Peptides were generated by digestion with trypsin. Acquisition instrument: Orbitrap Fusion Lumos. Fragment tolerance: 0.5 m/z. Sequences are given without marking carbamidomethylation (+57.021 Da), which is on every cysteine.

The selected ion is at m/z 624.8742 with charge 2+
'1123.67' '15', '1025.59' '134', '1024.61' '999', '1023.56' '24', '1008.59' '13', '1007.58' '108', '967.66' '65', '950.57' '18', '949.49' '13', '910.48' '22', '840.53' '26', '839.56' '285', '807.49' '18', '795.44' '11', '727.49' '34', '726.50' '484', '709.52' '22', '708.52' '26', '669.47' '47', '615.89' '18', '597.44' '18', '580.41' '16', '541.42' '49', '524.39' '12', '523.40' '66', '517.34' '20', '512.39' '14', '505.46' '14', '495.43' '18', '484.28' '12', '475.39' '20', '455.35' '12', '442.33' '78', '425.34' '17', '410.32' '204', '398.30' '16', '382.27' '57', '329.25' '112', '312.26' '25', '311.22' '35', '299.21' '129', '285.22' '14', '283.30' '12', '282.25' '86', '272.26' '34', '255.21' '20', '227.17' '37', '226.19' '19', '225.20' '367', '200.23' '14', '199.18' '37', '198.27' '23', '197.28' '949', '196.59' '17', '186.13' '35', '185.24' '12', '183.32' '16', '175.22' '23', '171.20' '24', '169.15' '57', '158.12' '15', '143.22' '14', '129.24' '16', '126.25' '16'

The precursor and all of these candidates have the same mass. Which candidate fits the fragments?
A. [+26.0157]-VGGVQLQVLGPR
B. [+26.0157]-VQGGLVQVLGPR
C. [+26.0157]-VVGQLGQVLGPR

[+26.0157]-VVGQLGQVLGPR, candidate C.

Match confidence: 90%
Fragment ions:
* 175.22 = y1
* 197.28 = a2
* 225.20 = b2
* 272.26 = y2
* 282.25 = b3
* 311.22 = y3-H2O
* 329.25 = y3
* 382.27 = a4
* 410.32 = b4
* 442.33 = y4
* 541.42 = y5
* 580.41 = b6
* 669.47 = y6
* 726.50 = y7
* 727.49 = y7 isotope
* 807.49 = b8
* 839.56 = y8
* 840.53 = y8 isotope
* 967.66 = y9
* 1007.58 = y10-NH3
* 1008.59 = y10-NH3 isotope
* 1024.61 = y10
* 1025.59 = y10 isotope